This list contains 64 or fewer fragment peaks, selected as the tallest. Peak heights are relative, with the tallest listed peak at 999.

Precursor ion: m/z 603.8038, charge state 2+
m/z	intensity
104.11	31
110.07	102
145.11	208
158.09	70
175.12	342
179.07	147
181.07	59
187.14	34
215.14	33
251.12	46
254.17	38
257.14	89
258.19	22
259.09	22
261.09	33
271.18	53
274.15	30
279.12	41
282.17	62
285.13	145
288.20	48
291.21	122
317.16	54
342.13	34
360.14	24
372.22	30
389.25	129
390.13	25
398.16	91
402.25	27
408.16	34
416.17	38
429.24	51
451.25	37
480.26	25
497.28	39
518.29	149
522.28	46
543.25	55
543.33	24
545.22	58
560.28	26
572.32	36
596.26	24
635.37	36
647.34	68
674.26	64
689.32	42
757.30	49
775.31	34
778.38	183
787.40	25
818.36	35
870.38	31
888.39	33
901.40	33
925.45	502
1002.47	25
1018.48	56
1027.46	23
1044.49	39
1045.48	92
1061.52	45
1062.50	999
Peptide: [+144.1021]-HFMEETLR (secure, 99%)
Calculated monoisotopic mass: 1205.5985 Da | Mass error: -4.5 ppm | Intensity explained: 44% | Bond coverage: 7 of 7 | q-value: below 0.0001 | From protein: Hyaluronidase-5 (Hyal5, Q812F3) | Taxon: Mus musculus | Observed mass: 1205.593 Da
Matched peaks:
- 110.07: immonium H
- 145.11: tag ion
- 158.09: y1-NH3
- 175.12: y1
- 254.17: a1
- 271.18: y2-NH3
- 282.17: b1
- 288.20: y2
- 342.13: EET-H2O internal
- 360.14: EET internal
- 372.22: y3-NH3
- 389.25: y3
- 390.13: MEE internal
- 408.16: FME internal
- 429.24: b2
- 518.29: y4
- 560.28: b3
- 647.34: y5
- 689.32: b4
- 778.38: y6
- 818.36: b5
- 901.40: b6-H2O
- 925.45: y7

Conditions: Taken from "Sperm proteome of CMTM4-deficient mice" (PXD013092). Species: Mus musculus. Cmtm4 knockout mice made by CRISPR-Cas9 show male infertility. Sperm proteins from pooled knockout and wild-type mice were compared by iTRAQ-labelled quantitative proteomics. Recorded for this sample: material: sperm; itraq mix: Cmtm4 knockout and wild type. Enzyme used for proteolysis: trypsin. The measurements were made on Q Exactive.